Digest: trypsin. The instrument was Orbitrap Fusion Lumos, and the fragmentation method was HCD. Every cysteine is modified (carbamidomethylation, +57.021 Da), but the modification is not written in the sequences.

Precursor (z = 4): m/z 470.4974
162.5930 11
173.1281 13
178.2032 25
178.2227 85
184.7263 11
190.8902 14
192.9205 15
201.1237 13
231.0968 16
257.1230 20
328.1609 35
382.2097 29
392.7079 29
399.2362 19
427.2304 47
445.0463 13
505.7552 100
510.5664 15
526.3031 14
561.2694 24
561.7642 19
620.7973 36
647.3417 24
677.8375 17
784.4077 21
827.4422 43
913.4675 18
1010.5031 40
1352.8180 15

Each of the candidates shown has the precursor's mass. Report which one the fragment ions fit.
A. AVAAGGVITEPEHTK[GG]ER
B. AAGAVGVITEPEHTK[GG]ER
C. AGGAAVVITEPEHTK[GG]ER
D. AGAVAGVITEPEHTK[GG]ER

It is C, AGGAAVVITEPEHTK[GG]ER.

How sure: almost certain, 99%
Annotation: 231.10 internal TE | 257.12 b_4 | 328.16 b_5 | 392.71 y_5^2 | 399.24 a_6 | 427.23 b_6 | 505.76 y_7^2 | 526.30 b_7 | 561.27 y_8-18^2 | 561.76 y_8-17^2 | 620.80 y_9^2 | 647.34 y_4 | 784.41 y_5 | 1010.50 y_7